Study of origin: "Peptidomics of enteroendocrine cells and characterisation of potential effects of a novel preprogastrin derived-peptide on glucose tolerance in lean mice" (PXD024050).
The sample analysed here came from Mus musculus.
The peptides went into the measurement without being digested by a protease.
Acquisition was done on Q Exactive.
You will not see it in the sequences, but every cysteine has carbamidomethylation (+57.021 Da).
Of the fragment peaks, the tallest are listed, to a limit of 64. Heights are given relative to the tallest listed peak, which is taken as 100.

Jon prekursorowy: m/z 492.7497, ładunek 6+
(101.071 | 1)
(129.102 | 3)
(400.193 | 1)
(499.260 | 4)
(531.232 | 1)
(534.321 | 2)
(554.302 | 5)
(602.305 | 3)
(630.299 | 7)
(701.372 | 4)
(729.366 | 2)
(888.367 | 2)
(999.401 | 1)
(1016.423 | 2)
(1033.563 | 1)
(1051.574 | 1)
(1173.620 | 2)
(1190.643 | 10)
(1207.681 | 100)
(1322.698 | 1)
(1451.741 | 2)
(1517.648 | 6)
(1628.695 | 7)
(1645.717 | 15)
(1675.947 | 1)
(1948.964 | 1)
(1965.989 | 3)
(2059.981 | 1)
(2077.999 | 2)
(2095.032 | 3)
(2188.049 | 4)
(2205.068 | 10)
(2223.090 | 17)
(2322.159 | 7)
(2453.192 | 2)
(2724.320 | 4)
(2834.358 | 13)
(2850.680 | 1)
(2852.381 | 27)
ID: VQRDMVQETQREEDHRREGLQVGR
Est. probability: 0.90
Mods: none; Error: +0.2 ppm; Precursor neutral mass: 2950.455 Da
Labelled peaks:
mz,ion
1207.681,y10
2852.381,y23
2223.090,y18
2834.358,y23-H2O
2205.068,y18-H2O
1190.643,y10-NH3
630.299,b5
2322.159,y19
2724.320,y22
499.260,b4
701.372,a6
2095.032,y17
1965.989,y16
602.305,a5
1451.741,y12
729.366,b6
2453.192,y20
2077.999,y17-NH3
531.232,internal QRDM
400.193,internal QRD
1948.964,y16-NH3
1322.698,y11
101.071,imm Q